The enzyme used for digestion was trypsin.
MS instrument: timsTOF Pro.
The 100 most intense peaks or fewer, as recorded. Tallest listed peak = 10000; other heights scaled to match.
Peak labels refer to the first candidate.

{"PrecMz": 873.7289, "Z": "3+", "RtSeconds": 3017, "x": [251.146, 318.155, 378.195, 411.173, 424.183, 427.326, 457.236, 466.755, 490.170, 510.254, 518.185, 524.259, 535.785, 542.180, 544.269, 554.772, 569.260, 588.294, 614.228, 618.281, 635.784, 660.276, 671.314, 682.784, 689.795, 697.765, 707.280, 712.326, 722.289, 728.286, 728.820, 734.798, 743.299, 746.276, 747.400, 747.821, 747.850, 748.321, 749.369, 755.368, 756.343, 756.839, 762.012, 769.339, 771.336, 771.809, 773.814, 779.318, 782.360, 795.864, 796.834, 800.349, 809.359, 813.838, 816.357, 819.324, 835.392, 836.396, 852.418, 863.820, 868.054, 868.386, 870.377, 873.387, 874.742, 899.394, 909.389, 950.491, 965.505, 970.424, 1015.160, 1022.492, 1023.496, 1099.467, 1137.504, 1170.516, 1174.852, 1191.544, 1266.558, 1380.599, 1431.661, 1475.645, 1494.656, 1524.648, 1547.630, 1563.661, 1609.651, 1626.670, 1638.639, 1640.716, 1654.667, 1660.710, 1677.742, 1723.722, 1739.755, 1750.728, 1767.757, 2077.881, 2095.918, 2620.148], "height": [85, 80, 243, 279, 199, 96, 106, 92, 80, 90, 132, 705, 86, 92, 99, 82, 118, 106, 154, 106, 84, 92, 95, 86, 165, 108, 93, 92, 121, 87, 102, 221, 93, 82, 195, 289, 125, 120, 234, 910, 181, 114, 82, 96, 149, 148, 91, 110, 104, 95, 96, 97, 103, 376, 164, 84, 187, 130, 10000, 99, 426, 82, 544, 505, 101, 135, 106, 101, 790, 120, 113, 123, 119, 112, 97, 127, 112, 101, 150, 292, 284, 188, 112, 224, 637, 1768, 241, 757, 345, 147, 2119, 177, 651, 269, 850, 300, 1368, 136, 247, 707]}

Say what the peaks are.
755.368 is y7, 378.195 is y7++, 852.418 is y8, 965.505 is y9, 2095.918 is y18, 411.173 is b3, 524.259 is b4, 749.369 is b6, 909.389 is b7, 1022.492 is b8, 1137.504 is b9, 569.260 is b9++, 1266.558 is b10, 1380.599 is b11, 1494.656 is b12, 747.821 is b12++, 1654.667 is b13, 1767.757 is b14, 835.392 is y8-NH3, 2077.881 is y18-H2O, 819.324 is b13-NH3++, 1750.728 is b14-NH3, 1626.670 is a13, 1739.755 is a14, 868.054 is precursor-NH3+++, 424.183 is int(PPDN), 743.299 is int(PQC(+57.02)IDE), 748.321 is b12++ isotope, 836.396 is y8-NH3 isotope, 868.386 is precursor-NH3+++ isotope, 1023.496 is b8 isotope

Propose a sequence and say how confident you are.
- WSHIPQC(+57.02)IDENNC(+57.02)IPPDNPNAK [0.99]

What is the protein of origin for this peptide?
Complement factor H-like (LOC106598656, A0ABM3EHC4, Salmo salar), residues 85 to 106.

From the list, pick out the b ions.
b3, b4, b6, b7, b8, b9, b10, b11, b12, b13 and b14.

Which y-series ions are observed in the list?
y7, y8, y9 and y18.

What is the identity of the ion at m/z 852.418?
For m/z 852.418, the assignment is y8: the last 8 residues (PPDNPNAK), charge 1+.